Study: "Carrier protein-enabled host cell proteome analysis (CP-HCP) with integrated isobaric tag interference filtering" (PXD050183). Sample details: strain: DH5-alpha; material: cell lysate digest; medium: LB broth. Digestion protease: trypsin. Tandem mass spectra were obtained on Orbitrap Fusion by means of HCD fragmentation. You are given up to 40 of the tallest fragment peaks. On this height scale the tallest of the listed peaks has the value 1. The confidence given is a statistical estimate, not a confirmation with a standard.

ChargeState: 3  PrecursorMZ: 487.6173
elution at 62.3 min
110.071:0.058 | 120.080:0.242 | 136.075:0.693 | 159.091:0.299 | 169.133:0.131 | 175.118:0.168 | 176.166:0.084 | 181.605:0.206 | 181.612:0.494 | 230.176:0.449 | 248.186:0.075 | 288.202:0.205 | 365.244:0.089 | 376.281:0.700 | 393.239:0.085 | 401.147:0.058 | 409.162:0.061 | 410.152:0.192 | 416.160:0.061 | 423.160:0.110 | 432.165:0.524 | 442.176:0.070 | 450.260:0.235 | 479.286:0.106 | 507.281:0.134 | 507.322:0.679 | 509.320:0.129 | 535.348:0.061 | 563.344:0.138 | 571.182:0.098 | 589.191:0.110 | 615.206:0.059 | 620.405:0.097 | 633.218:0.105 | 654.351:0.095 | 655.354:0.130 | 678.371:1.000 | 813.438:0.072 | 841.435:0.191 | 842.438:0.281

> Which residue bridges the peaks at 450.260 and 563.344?
Observed 113.084, residue mass 113.084, matched to leucine or isoleucine (L/I).

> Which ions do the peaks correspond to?
y1 +K[TMT6plex] = 376.281 | y2 +M = 507.322 | y3 +L = 620.405 | b1 +[TMT6plex]-Y = 393.239 | b2 +G = 450.260 | b3 +I = 563.344 | b4 +D = 678.371 | b5 +Y = 841.435 | a1 = 365.244 | a3 = 535.348 | a5 = 813.438 | Imm-Y = 136.075

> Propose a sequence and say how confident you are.
[TMT6plex]-YGIDYLMK[TMT6plex] (confident, 99%)

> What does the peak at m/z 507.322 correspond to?
The ion y2 accounts for m/z 507.322: the last 2 residues (MK), charge 1+.